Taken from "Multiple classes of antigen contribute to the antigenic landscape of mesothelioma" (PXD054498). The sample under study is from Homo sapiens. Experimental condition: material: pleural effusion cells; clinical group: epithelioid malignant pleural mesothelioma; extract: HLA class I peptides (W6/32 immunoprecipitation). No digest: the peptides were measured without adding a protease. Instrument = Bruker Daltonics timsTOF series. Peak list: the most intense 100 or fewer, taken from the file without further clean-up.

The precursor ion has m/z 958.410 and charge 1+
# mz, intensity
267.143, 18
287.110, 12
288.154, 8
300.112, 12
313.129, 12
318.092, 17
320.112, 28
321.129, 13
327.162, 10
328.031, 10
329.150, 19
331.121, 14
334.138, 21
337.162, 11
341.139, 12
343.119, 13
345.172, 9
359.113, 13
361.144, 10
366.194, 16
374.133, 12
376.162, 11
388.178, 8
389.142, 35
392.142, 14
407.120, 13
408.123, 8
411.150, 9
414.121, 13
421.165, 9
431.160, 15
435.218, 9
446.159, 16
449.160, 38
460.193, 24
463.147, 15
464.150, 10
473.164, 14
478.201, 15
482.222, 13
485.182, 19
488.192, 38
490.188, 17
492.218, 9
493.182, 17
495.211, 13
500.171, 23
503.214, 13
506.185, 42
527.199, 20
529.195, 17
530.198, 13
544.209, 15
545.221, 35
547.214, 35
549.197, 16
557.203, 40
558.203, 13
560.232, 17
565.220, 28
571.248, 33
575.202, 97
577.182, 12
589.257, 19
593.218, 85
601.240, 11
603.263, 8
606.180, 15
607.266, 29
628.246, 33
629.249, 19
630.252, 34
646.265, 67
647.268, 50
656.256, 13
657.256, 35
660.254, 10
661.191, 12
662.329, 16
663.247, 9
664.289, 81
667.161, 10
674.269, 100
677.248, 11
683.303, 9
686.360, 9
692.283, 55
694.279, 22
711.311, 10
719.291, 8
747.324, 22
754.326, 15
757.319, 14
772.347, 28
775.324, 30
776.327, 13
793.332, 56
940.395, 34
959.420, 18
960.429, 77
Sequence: GEFDGSVTF
Confidence: high, 99%
Chemical formula: C43H59N9O16
Theoretical neutral mass: 957.4080 Da
Intensity explained: 35%
Bonds covered: 7 of 8
Species: Homo sapiens
Precursor neutral mass: 957.403 Da
Residues the ladder does not order: G1-E2
Labelled peaks: 772.35 is y7, 334.14 is b3, 449.16 is b4, 506.19 is b5, 593.22 is b6, 692.28 is b7, 793.33 is b8, 435.22 is y4-H2O, 607.27 is y6-H2O, 575.20 is b6-H2O, 674.27 is b7-H2O, 775.32 is b8-H2O, 421.17 is a4, 565.22 is a6, 664.29 is a7, 940.40 is prec-H2O, 288.15 is int. SVT, 345.17 is int. GSVT, 374.13 is int. EFD-H2O, 392.14 is int. EFD, 776.33 is b8-H2O isotope